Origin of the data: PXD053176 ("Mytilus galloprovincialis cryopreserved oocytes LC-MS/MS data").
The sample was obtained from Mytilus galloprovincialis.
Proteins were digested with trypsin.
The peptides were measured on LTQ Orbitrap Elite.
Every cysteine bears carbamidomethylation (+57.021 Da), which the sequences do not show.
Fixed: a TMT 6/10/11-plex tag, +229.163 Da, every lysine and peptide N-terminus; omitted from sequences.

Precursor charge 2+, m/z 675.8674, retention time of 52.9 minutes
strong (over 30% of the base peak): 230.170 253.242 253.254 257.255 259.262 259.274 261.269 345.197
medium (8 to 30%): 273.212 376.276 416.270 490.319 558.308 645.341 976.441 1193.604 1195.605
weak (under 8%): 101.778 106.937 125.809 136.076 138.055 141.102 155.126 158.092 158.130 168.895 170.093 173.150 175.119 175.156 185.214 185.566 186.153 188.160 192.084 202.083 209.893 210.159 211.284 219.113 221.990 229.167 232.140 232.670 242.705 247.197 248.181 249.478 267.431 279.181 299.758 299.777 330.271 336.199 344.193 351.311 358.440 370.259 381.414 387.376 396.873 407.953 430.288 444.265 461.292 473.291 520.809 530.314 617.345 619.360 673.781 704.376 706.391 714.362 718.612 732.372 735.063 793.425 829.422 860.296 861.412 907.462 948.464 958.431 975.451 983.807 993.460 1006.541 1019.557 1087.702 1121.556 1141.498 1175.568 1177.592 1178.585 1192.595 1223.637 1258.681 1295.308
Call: DVNSSENK (0.99)
PTMs: only the fixed ones | Molecular formula: C50[13C]8H97N13[15N]2O21 | Precursor mass error: +0.7 ppm | Cleavages seen: 7 of 7 | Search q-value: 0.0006 | Species: Mytilus galloprovincialis | Order taken from the database: none
Peak identities: 230.170 (cleaved tag), 345.197 (b1+), 376.276 (y1+), 416.270 (a2+), 444.265 (b2+), 473.291 (y2-NH3+), 490.319 (y2+), 530.314 (a3+), 558.308 (b3+), 617.345 (a4+), 619.360 (y3+), 645.341 (b4+), 704.376 (a5+), 706.391 (y4+), 714.362 (b5-H2O+), 732.372 (b5+), 793.425 (y5+), 861.412 (b6+), 907.462 (y6+), 958.431 (b7-NH3+), 975.451 (b7+), 1006.541 (y7+)